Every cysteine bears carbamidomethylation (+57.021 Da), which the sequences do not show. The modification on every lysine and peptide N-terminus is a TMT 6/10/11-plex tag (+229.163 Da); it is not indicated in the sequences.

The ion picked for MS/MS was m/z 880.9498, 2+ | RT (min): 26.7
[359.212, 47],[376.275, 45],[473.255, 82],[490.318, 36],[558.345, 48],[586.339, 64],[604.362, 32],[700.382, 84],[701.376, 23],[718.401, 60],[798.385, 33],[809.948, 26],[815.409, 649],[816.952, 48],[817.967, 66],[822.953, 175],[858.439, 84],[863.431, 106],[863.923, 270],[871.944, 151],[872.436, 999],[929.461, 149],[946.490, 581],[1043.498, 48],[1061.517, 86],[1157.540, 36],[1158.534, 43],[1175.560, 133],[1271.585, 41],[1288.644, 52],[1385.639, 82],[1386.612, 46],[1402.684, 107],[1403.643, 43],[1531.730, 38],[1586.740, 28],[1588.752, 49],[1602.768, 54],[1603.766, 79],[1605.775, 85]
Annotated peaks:
376.275,y1 +K
490.318,y2 +N
604.362,y3 +N
718.401,y4 +N
946.490,y6 +NN
1061.517,y7 +D
1175.560,y8 +N
1288.644,y9 +I
1402.684,y10 +N
359.212,b1 +E
473.255,b2 +N
586.339,b3 +I
700.382,b4 +N
815.409,b5 +D
929.461,b6 +N
1043.498,b7 +N
1157.540,b8 +N
1271.585,b9 +N
701.376,y4-17
1158.534,y8-17
798.385,b5-17
558.345,a3
871.944,parent-18(2+)
872.436,parent-17(2+)
Shortlist:
1. ENINDNNNNNK (confidence 99%)
PTMs: only the fixed ones
Elemental formula: C65[13C]8H119N21[15N]2O27
Precursor error: -0.2 ppm
Bonds covered: 10 of 10
Protein: glutamine--tRNA ligase (PF3D7_1331700, Q8IE10)
Organism: Plasmodium falciparum
Measured neutral mass: 1759.885 Da

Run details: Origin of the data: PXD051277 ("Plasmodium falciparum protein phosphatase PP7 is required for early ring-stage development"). This one is from Plasmodium falciparum 3D7. The study examines the role of the calcium-dependent phosphatase PP7 in asexual blood-stage Plasmodium falciparum using a rapamycin-inducible DiCre gene disruption line. Schizonts from vehicle (DMSO) and rapamycin-treated PP7-HA:loxP parasites (five replicates each) were pooled into one TMT10plex set for phosphoproteomics, so each run mixes both conditions. Conditions of this sample: strain: 3D7 DiCre PP7-HA:loxP; material: schizonts (saponin-lysed parasite pellet); medium: RPMI 1640 with Albumax II in human erythrocytes; extract: SMOAC phosphopeptide enrichment, basic reversed-phase fractionation; tmt channels: vehicle (DMSO) vs rapamycin-induced PP7 disruption, 5 each; fraction: fraction 4. The proteins had been digested by trypsin. MS instrument: Orbitrap Eclipse | fragmentation: CID.